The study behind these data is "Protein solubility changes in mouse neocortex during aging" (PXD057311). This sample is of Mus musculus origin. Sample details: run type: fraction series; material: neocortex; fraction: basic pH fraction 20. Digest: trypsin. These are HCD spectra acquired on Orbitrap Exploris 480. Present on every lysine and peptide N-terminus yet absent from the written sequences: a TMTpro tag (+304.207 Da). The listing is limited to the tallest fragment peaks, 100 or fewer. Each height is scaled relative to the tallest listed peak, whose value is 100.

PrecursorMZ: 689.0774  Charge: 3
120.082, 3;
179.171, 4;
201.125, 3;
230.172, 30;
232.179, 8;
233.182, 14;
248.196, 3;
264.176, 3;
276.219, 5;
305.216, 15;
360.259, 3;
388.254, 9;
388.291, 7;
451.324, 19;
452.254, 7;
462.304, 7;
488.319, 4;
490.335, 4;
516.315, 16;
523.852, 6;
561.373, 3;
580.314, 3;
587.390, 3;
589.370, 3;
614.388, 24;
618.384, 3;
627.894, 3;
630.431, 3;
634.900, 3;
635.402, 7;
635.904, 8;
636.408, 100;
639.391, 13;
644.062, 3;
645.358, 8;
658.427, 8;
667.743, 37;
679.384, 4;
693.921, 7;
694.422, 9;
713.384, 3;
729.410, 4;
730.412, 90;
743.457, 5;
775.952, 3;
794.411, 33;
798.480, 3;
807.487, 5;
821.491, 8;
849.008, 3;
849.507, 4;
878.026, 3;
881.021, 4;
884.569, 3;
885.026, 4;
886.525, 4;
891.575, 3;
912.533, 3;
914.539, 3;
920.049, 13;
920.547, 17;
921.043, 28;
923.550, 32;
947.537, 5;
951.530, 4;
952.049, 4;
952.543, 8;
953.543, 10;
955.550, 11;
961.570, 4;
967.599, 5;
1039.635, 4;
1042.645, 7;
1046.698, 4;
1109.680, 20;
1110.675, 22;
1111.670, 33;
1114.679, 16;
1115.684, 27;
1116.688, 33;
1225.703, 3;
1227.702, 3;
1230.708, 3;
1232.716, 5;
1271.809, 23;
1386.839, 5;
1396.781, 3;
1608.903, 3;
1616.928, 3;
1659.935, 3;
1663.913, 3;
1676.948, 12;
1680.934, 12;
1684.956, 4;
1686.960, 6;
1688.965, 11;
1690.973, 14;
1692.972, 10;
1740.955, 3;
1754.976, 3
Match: M(ox)QVDPQKYK - firm, 99%
Molecular formula: C74[13C]21H156N16[15N]6O25S
Theoretical neutral mass: 2064.1859 Da
Mass error: +11.8 ppm
From protein: Solute carrier family 25 member 3 (Slc25a3, Q8VEM8)
Protein positions: 88-96
Species: Mus musculus
Neutral mass: 2064.210 Da
Order not fixed by the main ion series: P5-Q6
Explained peaks: [(636.408, "y5^2"), (730.412, "b4-64"), (667.743, "prec-64^3"), (794.411, "b4"), (614.388, "y2"), (1271.809, "y5"), (451.324, "y1"), (516.315, "b2-64"), (305.216, "whole tag"), (694.422, "y6^2+i"), (658.427, "int(PQK)"), (821.491, "int(PQKY)"), (693.921, "y6^2"), (452.254, "b1"), (523.852, "y3^2"), (807.487, "y8^2"), (1386.839, "y6"), (743.457, "y7^2"), (1046.698, "y3"), (679.384, "b3"), (627.894, "y5-17^2"), (798.480, "y8-18^2"), (580.314, "b2")]